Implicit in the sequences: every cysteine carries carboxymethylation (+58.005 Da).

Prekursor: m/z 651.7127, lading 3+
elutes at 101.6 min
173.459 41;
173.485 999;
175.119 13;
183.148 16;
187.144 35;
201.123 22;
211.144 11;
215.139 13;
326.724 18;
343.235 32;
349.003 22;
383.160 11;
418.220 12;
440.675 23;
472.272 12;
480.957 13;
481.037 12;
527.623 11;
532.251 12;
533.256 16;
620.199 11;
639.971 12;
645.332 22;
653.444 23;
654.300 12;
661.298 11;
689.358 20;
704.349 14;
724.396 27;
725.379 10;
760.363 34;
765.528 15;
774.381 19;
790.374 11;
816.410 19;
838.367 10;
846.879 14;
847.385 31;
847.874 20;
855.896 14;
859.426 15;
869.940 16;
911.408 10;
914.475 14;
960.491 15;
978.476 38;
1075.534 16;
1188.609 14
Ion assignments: 343.235 (y3 +PVK) | 326.724 (y6^2 +PIV) | 765.528 (y7 +L) | 532.251 (b4) | 661.298 (b5 +E) | 774.381 (b6 +I) | 978.476 (b8 +FG) | 1075.534 (b9 +P) | 1188.609 (b10 +I) | 914.475 (b8-64)
Best match: VM[Oxidation]REEIFGPILPIVPVK, probable
Mods: oxidation on M2 | Elemental formula: C92H153N21O23S | Calculated monoisotopic mass: 1952.1169 Da | Matched intensity: 10% | Measured neutral mass: 1952.116 Da | Order not fixed by the main ion series: V1-E4, F7-G8, P12-V14, P15-K17

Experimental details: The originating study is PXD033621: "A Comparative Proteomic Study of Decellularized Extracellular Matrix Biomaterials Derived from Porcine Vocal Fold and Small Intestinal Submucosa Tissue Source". Sample origin: Sus scrofa. The sample: material: vocal fold; treatment: decellularized. Enzyme used for proteolysis: trypsin. Data were collected on Orbitrap Fusion.